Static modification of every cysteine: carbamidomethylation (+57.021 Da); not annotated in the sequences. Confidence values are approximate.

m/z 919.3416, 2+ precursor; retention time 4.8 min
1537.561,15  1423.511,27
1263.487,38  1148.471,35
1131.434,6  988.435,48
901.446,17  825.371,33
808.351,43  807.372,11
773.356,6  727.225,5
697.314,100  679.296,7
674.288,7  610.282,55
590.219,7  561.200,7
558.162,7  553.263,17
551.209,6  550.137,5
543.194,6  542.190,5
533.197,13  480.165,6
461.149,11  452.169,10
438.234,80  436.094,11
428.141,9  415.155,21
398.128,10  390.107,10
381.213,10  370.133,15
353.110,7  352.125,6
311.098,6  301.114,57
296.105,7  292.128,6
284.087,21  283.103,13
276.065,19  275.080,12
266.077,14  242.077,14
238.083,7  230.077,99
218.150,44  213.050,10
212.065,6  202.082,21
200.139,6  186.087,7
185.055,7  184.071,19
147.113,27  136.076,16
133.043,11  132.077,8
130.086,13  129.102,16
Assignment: NDANCDCYQSGDGYAK [0.99]
Modified residues: only the fixed ones
Molecular formula: C72H104N22O31S2
Mass error: +0.4 ppm
Share of listed intensity explained: 80%
Marked peaks: y(7) 697.314; b(2) 230.077; y(4) 438.234; b(3) 301.114; y(6) 610.282; y(9) 988.435; y(2) 218.150; y(8)-NH3 808.351; y(11) 1263.487; y(10) 1148.471; y(8) 825.371; y(1) 147.113; y(12) 1423.511; b(3)-NH3 284.087; b(4) 415.155; a(2) 202.082; internal CD 276.065; y(5) 553.263; immonium Y 136.076; y(1)-H2O 129.102; y(13) 1537.561; b(3)-H2O 283.103; y(1)-NH3 130.086; internal NC 275.080; internal CDC 436.094; immonium C(cam) 133.043; internal NCD 390.107; y(3) 381.213; b(2)-NH3 213.050; b(4)-NH3 398.128; internal AN 186.087; b(5)-NH3 558.162; internal YQ 292.128; y(2)-H2O 200.139; b(2)-H2O 212.065; y(10)-NH3 1131.434; internal NCDC 550.137

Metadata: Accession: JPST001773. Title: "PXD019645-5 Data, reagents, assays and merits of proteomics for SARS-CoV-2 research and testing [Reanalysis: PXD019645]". The proteins underwent trypsin digestion. The mass spectrometer was Orbitrap Fusion Lumos.